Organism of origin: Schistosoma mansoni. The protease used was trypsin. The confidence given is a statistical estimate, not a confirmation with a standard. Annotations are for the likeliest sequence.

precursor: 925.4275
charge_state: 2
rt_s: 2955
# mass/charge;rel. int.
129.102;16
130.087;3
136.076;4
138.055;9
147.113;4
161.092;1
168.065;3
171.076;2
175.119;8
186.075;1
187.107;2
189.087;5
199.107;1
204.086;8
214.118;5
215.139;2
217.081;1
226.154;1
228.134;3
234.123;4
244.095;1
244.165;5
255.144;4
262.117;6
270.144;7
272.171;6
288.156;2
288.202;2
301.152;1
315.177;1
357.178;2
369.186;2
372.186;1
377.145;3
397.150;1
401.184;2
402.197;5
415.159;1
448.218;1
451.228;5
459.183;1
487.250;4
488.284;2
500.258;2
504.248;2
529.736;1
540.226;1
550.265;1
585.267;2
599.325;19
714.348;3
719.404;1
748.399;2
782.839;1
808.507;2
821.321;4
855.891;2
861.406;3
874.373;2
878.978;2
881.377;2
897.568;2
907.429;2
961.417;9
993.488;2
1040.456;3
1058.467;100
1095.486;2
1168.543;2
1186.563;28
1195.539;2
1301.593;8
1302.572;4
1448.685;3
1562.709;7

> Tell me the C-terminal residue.
That is arginine (R).

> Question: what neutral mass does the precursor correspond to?
1848.840 Da, obtained as 2 × (m/z − 1.00728).

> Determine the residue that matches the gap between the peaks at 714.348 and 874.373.
The separation is 160.025, consistent with cysteine (C) with carbamidomethylation at residue mass 160.031.

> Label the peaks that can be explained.
y1 +R (175.119) | y2 +P (272.171) | y4 +NN (500.258) | y5 +V (599.325) | y6 +D (714.348) | y7 +C(cam) (874.373) | y8 +S (961.417) | y9 +P (1058.467) | y9 2+ (529.736) | y10 +K (1186.563) | y11 +D (1301.593) | y13 +NF (1562.709) | b2 +TS (189.087) | b3 +V (288.156) | b4 +N (402.197) | y2-NH3 (255.144) | y3-NH3 (369.186) | y9-H2O (1040.456) | y10-H2O (1168.543) | y10-NH3 2+ (585.267) | b2-H2O (171.076) | b3-H2O (270.144) | a2 (161.092) | SV internal (187.107) | VN internal (214.118) | KP internal (226.154) | NF-CO internal (234.123) | NF internal (262.117) | SVN internal (301.152) | NFD internal (377.145) | SVNF internal (448.218)

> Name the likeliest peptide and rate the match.
TSVNFDKPSC(cam)DVNNPR
Match probability: 99%

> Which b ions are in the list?
b2, b3 and b4.

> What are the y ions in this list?
y1, y2, y4, y5, y6, y7, y8, y9, y10, y11 and y13.

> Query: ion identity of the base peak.
Identity of m/z 1058.467: y9 - the last 9 residues (PSCDVNNPR), charge 1+.